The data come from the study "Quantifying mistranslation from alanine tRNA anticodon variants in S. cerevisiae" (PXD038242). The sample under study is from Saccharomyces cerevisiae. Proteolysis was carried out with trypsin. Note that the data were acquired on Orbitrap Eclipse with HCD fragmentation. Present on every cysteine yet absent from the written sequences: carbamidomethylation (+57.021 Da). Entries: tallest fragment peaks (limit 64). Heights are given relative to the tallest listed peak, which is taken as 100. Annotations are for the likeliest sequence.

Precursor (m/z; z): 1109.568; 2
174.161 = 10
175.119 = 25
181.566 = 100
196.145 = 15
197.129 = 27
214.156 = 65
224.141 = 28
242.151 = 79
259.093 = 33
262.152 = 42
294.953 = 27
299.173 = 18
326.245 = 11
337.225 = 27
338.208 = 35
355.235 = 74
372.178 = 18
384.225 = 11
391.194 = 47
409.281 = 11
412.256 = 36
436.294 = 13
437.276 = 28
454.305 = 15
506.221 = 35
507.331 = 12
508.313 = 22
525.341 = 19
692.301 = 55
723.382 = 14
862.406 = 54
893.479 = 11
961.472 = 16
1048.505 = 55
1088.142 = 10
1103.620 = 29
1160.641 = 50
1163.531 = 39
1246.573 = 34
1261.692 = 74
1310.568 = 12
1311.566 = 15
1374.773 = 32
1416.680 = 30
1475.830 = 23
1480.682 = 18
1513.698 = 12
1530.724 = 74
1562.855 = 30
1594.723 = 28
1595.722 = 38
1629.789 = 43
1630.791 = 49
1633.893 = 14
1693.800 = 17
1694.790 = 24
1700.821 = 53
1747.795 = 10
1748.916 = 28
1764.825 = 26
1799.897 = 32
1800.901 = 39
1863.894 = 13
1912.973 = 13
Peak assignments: 175.119 -> y1, 262.152 -> y2, 391.194 -> y3, 506.221 -> y4, 692.301 -> y5, 862.406 -> y6, 961.472 -> y7, 1048.505 -> y8, 1163.531 -> y9, 1310.568 -> y10, 1480.682 -> y11, 1594.723 -> y12, 1693.800 -> y13, 1764.825 -> y14, 1863.894 -> y15, 242.151 -> b2, 355.235 -> b3, 454.305 -> b4, 525.341 -> b5, 1246.573 -> y10-CH4SO, 1416.680 -> y11-CH4SO, 1530.724 -> y12-CH4SO, 1629.789 -> y13-CH4SO, 1700.821 -> y14-CH4SO, 1747.795 -> y14-NH3, 1799.897 -> y15-CH4SO, 1912.973 -> y16-CH4SO, 224.141 -> b2-H2O, 337.225 -> b3-H2O, 338.208 -> b3-NH3, 436.294 -> b4-H2O, 437.276 -> b4-NH3, 507.331 -> b5-H2O, 508.313 -> b5-NH3, 214.156 -> a2, 326.245 -> int. LIV, 384.225 -> int. VNK[Acetyl], 1311.566 -> y10 isotope, 1595.722 -> y12 isotope, 1630.791 -> y13-CH4SO isotope, 1694.790 -> y13 isotope, 1800.901 -> y15-CH4SO isotope
Peptide candidates: {"QLIVAVNK[Acetyl]M[Oxidation]DSVK[Acetyl]WDESR": "probable"}
PTMs: acetylation on K8, oxidation on M9 and acetylation on K13; Molecular formula: C96H156N26O32S; Calculated mass: 2217.1100 Da; Matched intensity: 69%; Backbone bonds with an ion: 16 of 17; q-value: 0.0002; Measured neutral mass: 2217.121 Da